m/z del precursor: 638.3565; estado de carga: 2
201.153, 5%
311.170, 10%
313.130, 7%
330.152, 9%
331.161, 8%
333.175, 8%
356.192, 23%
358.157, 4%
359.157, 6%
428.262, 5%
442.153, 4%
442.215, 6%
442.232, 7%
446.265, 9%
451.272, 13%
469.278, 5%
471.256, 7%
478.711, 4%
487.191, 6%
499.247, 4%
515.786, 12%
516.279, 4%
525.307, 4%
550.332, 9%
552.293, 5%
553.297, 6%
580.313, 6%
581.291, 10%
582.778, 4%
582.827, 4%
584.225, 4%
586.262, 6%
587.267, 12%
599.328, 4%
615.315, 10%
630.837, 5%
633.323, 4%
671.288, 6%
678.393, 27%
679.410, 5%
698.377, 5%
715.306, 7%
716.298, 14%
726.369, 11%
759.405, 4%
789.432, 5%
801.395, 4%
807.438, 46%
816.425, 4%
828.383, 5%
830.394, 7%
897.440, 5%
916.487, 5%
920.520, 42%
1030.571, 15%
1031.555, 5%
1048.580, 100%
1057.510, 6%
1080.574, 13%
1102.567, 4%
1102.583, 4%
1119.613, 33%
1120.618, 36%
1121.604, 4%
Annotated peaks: 451.272 = y3, 550.332 = y4, 678.393 = y5, 807.438 = y6, 920.520 = y7, 1048.580 = y8, 1119.613 = y9, 356.192 = b3, 469.278 = b4, 726.369 = b6, 789.432 = y6-H2O, 1030.571 = y8-H2O, 1031.555 = y8-NH3, 515.786 = y8-H2O^2+, 516.279 = y8-NH3^2+, 1102.583 = y9-NH3, 580.313 = b5-H2O, 581.291 = b5-NH3, 442.232 = int. AQLE, 499.247 = int. QLEQ, 1120.618 = y9 13C
Best hit: [+57.0215]-VAQLEQVYIR
Confidence in the match: medium, 75%
Runners-up: another sequence or form - very low, 25%
Neutral mass: 1274.698 Da

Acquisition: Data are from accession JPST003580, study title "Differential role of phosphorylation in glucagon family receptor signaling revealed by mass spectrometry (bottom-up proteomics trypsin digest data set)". Source species: Homo sapiens. Conditions of this sample: strain: FreeStyle 293-F; material: cells; treatment: vehicle (DMSO); time: 10 min. For digestion, trypsin was used.